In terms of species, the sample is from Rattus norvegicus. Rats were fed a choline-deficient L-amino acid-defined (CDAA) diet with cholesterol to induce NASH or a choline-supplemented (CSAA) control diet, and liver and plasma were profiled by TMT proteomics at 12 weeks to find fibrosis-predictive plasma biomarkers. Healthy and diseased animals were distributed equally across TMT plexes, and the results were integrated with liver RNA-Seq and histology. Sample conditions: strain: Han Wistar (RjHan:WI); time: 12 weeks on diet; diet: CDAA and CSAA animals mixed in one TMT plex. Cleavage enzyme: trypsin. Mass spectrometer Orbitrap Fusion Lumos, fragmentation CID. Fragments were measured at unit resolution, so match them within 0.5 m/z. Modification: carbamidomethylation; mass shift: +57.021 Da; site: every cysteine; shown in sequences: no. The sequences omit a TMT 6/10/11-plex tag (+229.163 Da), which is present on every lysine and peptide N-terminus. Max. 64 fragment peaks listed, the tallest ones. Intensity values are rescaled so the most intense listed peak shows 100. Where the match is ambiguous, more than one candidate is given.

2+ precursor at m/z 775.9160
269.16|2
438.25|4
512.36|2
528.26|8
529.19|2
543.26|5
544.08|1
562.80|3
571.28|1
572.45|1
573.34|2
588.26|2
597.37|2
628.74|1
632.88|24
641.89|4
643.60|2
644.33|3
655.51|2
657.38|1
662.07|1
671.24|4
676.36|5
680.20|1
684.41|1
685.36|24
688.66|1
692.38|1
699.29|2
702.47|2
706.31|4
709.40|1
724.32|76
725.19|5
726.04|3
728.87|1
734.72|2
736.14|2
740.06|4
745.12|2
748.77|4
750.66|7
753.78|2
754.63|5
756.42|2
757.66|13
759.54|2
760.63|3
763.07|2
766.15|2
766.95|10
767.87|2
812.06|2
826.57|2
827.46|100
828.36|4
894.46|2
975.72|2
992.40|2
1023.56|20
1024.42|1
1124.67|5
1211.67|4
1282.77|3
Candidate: ALDQGIPVTSASY
Confidence: 99%
Modifications: only the fixed ones
Precursor error: -1.1 ppm
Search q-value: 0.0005
From protein: Queuosine 5'-phosphate N-glycosylase/hydrolase (Qng1, A6KAK3)
Location: 109-121
Protein's organism: Rattus norvegicus
Precursor neutral mass: 1549.817 Da
Cleavage: one end was not made by the enzyme
Peak labels: y5 at 528.26 | y7-18 at 706.31 | y7 at 724.32 | y7 M+1 at 725.19 | p-18^2 at 766.95 | b6 at 827.46 | b6 M+1 at 828.36 | y9 at 894.46 | b8 at 1023.56 | b8 M+1 at 1024.42 | b9 at 1124.67 | b10 at 1211.67 | b11 at 1282.77